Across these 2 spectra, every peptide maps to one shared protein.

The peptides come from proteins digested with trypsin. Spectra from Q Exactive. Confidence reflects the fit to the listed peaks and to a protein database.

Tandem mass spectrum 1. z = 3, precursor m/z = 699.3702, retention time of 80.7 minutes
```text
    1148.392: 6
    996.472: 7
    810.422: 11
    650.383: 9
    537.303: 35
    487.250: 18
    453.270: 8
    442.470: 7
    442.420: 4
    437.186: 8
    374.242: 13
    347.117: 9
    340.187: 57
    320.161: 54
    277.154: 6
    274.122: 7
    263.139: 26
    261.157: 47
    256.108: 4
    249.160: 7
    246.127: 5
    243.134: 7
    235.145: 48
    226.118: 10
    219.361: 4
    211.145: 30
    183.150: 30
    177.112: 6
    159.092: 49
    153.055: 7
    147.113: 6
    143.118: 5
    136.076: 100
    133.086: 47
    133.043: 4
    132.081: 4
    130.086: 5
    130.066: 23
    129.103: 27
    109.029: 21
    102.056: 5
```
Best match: VYGLPLEITNWC(+57.02)IYINK
Confidence: 99%
Fragment assignments:
- 102.056: Imm-E
- 129.103: y1-H2O
- 130.086: y1-NH3
- 133.043: Imm-C(cam)
- 136.076: Imm-Y
- 147.113: y1
- 159.092: Imm-W
- 183.150: int. LP-CO
- 211.145: int. LP
- 235.145: a2
- 243.134: int. LE
- 246.127: int. C(+57.02)I-CO
- 249.160: int. IY-CO
- 261.157: y2
- 263.139: b2
- 274.122: int. C(+57.02)I
- 277.154: int. IY
- 320.161: b3
- 340.187: int. PLE
- 347.117: int. WC(+57.02)
- 374.242: y3
- 437.186: int. C(+57.02)IY
- 453.270: int. LPLE
- 537.303: y4
- 650.383: y5
- 810.422: y6

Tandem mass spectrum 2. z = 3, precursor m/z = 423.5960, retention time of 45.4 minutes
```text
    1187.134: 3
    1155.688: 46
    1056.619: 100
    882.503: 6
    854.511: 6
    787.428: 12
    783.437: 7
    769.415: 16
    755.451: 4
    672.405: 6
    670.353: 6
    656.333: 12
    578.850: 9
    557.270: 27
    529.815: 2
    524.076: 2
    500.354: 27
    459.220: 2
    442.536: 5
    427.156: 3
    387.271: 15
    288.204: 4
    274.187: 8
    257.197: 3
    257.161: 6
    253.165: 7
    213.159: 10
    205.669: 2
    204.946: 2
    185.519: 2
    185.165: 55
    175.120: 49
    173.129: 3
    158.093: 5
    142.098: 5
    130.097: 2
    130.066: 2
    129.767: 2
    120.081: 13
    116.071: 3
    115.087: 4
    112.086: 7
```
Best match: LVIRDGDILVR
Confidence: 90%
Close rivals: LVVREGDILVR - 10%
Fragment assignments, assuming the first:
- 112.086: Imm-R-NH3
- 158.093: y1-NH3
- 175.120: y1
- 185.165: a2
- 213.159: b2
- 257.161: y2-NH3
- 274.187: y2
- 387.271: y3
- 500.354: y4
- 672.405: y6
- 769.415: b7
- 787.428: y7
- 854.511: a8
- 882.503: b8
- 1056.619: y9
- 1155.688: y10

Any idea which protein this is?
ABC transporter substrate-binding protein (HMPREF9195_00521, A0AA87NSU5, Treponema medium).

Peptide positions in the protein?
VYGLPLEITNWCIYINK (140-156), LVIRDGDILVR (184-194).

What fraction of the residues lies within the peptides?
The protein has 434 residues and they cover 28 of them (6%).